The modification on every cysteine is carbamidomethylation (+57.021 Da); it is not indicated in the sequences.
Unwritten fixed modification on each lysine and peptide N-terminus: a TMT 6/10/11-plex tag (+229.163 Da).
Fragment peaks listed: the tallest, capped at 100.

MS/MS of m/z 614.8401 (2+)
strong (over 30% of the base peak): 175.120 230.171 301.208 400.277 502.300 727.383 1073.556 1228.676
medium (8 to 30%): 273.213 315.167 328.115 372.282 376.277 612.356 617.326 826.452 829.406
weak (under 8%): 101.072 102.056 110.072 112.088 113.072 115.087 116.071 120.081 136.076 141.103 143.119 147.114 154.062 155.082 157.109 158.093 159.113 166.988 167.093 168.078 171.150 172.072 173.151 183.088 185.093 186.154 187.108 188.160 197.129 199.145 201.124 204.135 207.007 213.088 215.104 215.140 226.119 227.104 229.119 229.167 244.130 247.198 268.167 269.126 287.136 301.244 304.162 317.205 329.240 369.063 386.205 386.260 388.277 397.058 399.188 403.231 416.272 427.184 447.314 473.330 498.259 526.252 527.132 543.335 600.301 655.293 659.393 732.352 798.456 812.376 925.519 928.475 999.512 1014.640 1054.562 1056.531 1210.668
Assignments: 175.12 y1 +R, 304.16 y2 +E, 403.23 y3 +V, 502.30 y4 +V, 617.33 y5 +D, 732.35 y6 +D, 829.41 y7 +P, 928.48 y8 +V, 301.21 b1 +A, 400.28 b2 +V, 612.36 b4 +PD, 727.38 b5 +D, 826.45 b6 +V, 925.52 b7 +V, 1054.56 b8 +E, 157.11 y1-H2O, 158.09 y1-NH3, 287.14 y2-NH3, 386.21 y3-NH3, 600.30 y5-NH3, 812.38 y7-NH3, 273.21 a1, 372.28 a2, 798.46 a6, 1228.68 parent, 171.15 internal-VV-CO, 185.09 internal-PD-CO, 187.11 internal-DV-CO, 197.13 internal-VP, 199.15 internal-VV, 201.12 internal-VE-CO, 213.09 internal-PD, 215.10 internal-DV, 229.12 internal-VE, 328.12 internal-PDD, 427.18 internal-VPDD, 526.25 internal-PDDVV, 655.29 internal-PDDVVE, 102.06 immonium E, 112.09 immonium R-NH3, 230.17 whole tag
Proposed sequence: AVPDDVVER
Confidence in the match: 0.99
Close rivals: none in contention
Modified residues: only the fixed ones
Elemental formula: C50[13C]4H90N13[15N]O18
Precursor mass error: -0.5 ppm
Intensity explained: 73%
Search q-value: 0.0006
Species: Cupriavidus necator
Precursor neutral mass: 1227.666 Da
Peptide ends: one end was not made by the enzyme

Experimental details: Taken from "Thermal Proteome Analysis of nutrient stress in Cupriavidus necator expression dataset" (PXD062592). Sample: Cupriavidus necator H16. The sample: strain: H16; material: cells. The digest was prepared with trypsin. Acquisition was done on Q Exactive. Charge deconvolution was applied to those fragments whose charge was readable.